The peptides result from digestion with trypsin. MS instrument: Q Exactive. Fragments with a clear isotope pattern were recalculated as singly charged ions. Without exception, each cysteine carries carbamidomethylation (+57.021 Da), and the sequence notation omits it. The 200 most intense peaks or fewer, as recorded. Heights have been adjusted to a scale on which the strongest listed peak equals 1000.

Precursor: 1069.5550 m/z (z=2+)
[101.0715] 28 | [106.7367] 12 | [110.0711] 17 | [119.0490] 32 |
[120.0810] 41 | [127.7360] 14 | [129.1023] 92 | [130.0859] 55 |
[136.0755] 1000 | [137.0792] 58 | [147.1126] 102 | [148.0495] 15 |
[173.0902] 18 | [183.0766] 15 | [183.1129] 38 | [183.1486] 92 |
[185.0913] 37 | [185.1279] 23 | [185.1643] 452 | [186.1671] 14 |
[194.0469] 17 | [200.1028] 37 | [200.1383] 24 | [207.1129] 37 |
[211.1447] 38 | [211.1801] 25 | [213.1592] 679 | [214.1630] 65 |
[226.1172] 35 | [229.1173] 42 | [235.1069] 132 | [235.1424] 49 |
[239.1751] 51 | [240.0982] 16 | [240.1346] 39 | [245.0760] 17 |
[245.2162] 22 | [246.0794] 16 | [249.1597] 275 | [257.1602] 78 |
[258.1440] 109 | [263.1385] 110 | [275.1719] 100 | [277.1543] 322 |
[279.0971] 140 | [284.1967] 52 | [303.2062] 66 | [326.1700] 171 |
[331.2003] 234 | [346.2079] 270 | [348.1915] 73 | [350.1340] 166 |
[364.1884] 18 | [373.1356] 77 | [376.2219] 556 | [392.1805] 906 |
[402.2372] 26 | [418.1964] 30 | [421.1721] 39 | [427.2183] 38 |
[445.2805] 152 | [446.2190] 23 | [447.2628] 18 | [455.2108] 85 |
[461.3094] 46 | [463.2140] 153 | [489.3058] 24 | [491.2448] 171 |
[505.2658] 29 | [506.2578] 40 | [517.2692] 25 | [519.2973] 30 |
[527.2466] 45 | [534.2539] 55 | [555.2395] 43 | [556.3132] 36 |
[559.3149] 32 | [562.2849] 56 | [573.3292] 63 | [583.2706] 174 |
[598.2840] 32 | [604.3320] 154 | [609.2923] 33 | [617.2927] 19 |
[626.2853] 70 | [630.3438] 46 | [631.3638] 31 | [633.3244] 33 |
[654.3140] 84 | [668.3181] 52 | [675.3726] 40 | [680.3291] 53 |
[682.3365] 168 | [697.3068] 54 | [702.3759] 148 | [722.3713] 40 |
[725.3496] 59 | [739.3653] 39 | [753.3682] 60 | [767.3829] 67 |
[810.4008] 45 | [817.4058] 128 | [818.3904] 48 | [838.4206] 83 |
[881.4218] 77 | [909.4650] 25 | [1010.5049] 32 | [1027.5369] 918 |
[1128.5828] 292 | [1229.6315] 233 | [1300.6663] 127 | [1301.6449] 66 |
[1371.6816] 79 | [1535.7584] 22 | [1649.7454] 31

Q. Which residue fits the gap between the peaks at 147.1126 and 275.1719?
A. The spacing comes out at 128.0593. That corresponds to glutamine (Q), residue mass 128.0586.

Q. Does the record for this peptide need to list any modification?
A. None.

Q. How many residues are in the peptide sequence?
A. Its length is 19 residues.

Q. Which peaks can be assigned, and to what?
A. 101.0715: imm(Q), 129.1023: y1-H2O, 130.0859: y1-NH3, 136.0755: imm(Y), 137.0792: imm(Y) iso1, 147.1126: y1, 173.0902: internal-AT, 183.1486: internal-PI-CO, 185.1643: a2, 186.1671: a2 iso1, 200.1028: internal-AQ, 207.1129: internal-YA-CO, 211.1447: internal-PI, 213.1592: b2, 214.1630: b2 iso1, 229.1173: internal-LD, 235.1069: internal-YA, 235.1424: internal-VY-CO, 245.0760: internal-DE, 249.1597: internal-YL-CO, 257.1602: y2-H2O, 258.1440: y2-NH3, 263.1385: internal-VY, 275.1719: y2, 277.1543: internal-YL, 279.0971: internal-DY, 326.1700: internal-PID, 346.2079: y3, 350.1340: internal-DYA, 373.1356: internal-DEQ, 376.2219: b3, 392.1805: internal-YLD, 421.1721: internal-DYAA, 427.2183: internal-TPID, 445.2805: y4, 455.2108: internal-PIDE, 461.3094: a4, 463.2140: internal-LDYA, 489.3058: b4, 491.2448: internal-VYLD, 505.2658: y9-H2O(2+), 555.2395: internal-YLDY, 556.3132: y5-NH3, 573.3292: y5, 583.2706: internal-PIDEQ, 604.3320: b5, 682.3365: internal-PIDEQV, 702.3759: y6, 767.3829: b6, 817.4058: y7, 838.4206: b7, 909.4650: b8, 1010.5049: b9, 1027.5369: y9, 1128.5828: y10, 1229.6315: y11, 1300.6663: y12

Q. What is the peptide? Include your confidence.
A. LVYLDYAATTPIDEQVAQK (near certain, 99%)